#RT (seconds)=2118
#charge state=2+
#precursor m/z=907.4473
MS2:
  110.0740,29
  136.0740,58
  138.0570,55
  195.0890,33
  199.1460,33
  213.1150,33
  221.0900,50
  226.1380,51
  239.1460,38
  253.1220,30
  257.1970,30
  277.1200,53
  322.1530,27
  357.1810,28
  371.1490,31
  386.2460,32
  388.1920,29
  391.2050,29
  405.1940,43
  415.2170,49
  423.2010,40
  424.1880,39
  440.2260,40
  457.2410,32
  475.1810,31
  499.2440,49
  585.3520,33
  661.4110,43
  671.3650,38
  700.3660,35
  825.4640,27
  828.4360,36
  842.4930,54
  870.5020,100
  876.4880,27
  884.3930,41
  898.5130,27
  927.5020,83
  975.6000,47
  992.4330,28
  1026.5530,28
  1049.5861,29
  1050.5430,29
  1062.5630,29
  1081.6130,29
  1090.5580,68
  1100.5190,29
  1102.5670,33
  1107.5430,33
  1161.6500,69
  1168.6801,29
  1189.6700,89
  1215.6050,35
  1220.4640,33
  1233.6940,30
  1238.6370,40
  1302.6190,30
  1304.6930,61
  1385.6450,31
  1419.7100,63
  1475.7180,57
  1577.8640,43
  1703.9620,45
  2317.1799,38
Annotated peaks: 870.50 b8 | 1189.67 b11 | 927.50 b9 | 1161.65 a11 | 1090.56 b10 | 1419.71 b13 | 1304.69 b12 | 136.07 Y immonium | 842.49 a8 | 277.12 y2-NH3 | 423.20 b4-NH3 | 440.23 b4 | 700.37 b6 | 585.35 int PRFIA | 391.21 int AVGY
Peptide call: GEPRFIAVGYVDDTQF [confident, 99%]
Monoisotopic mass: 1812.8683 Da
Error: +6.5 ppm
Backbone bonds with an ion: 8 of 15
Neutral mass: 1812.880 Da
Order not fixed by the main ion series: G1-R4, F5-I6, A7-V8, T14-F16

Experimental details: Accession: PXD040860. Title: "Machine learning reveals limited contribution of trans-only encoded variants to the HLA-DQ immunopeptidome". Material from Homo sapiens was analysed. Recorded for this sample: run type: fraction series; strain: IHW09043; material: HLA-homozygous B lymphoblastoid cells; medium: RPMI with 15% fetal bovine serum and sodium pyruvate; extract: HLA-DQ-bound peptides (SPVL3 antibody affinity eluate); fraction: RP-HPLC fraction 24. No protease step here; the peptides were measured undigested. Acquisition instrument: TripleTOF 5600.